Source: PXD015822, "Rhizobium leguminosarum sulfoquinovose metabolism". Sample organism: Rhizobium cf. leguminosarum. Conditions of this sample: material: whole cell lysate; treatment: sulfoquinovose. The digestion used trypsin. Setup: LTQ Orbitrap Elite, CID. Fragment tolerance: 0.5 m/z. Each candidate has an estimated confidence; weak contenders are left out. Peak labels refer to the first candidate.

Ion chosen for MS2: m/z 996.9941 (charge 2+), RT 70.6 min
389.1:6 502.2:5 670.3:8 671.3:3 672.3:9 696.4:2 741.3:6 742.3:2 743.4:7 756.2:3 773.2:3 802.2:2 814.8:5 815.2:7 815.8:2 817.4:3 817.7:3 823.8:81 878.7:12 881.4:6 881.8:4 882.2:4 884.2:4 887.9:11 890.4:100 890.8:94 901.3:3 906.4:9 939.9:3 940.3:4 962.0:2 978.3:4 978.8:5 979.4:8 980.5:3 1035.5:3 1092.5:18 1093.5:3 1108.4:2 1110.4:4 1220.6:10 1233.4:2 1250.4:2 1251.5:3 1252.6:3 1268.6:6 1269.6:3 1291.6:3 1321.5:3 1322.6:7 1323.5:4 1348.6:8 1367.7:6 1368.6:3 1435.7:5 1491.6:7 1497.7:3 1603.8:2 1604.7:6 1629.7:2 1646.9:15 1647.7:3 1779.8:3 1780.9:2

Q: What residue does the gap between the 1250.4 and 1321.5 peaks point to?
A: The observed gap, 71.1, agrees with the residue mass of alanine (A), 71.0.

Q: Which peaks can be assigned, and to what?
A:
- y3, 389.1
- y4, 502.2
- y6, 672.3
- y7, 743.4
- b8-17, 756.2
- b8, 773.2
- y16(2+), 823.8
- y17-18(2+), 878.7
- b9-17, 884.2
- y17(2+), 887.9
- b9, 901.3
- y8, 906.4
- b10-18, 940.3
- y9, 1035.5
- y10, 1092.5
- y10 iso1, 1093.5
- y11, 1220.6
- b12-17, 1233.4
- b12, 1250.4
- y12, 1291.6
- b13, 1321.5
- y13, 1348.6
- y14, 1435.7
- b15, 1491.6
- b16, 1604.7
- y16-17, 1629.7
- y16, 1646.9
- y16 iso1, 1647.7

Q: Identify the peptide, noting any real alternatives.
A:
1) SMQPNSGAQGEYAGLLTIR	99%

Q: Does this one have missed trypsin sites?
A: No site was missed.

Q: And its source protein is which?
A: Glycine dehydrogenase (decarboxylating) (gcvP, B5ZQP8, Rhizobium leguminosarum), residues 562 to 580; number of other genes with the same peptide: 1.

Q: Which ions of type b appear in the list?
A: b8, b9, b12, b13, b15 and b16.